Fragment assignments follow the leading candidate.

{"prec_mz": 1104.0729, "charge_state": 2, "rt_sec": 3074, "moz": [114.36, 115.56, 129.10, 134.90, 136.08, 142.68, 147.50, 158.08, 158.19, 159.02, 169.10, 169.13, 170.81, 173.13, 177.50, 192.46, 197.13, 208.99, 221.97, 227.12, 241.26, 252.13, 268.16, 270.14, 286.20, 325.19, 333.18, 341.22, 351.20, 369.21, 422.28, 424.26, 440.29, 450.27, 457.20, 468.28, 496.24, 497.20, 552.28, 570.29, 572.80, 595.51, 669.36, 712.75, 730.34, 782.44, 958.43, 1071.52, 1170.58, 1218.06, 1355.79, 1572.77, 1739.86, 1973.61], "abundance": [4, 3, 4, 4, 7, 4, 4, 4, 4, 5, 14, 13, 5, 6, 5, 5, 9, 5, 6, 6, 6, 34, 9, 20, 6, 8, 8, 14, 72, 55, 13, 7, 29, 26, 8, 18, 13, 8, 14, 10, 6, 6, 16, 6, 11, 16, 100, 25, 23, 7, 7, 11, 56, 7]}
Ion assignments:
y3	333.18
y4	496.24
y6	730.34
y8	958.43
y9	1071.52
y10	1170.58
y16	1739.86
b2	197.13
b3	268.16
b4	369.21
b5	468.28
y1-H2O	129.10
b4-H2O	351.20
b5-H2O	450.27
a2	169.13
a4	341.22
a5	440.29
internal-PA	169.10
internal-PAT-H2O	252.13
internal-PAT	270.14
internal-PANSS	457.20
internal-FYAD	497.20
internal-PANSSI	570.29
imm Y	136.08
Proposed peptides:
1. VPATVPANSSIVLPMSFYADK 99%
Formula: C101H159N23O30S | Precursor error: -1.4 ppm | Share of listed intensity explained: 74% | Backbone bonds with an ion: 10 of 20 | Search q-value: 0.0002 | Cleavage: one end was not made by the enzyme | Stretches of unproven order: V1-P2, P6-I11, P14-M15, S16-F17, A19-K21

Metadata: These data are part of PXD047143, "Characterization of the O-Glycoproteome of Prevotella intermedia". Organism of origin: Prevotella intermedia ATCC 25611 = DSM 20706. Conditions of this sample: strain: ATCC 25611. Proteolytic enzyme: trypsin. Instrument = Orbitrap Fusion Lumos.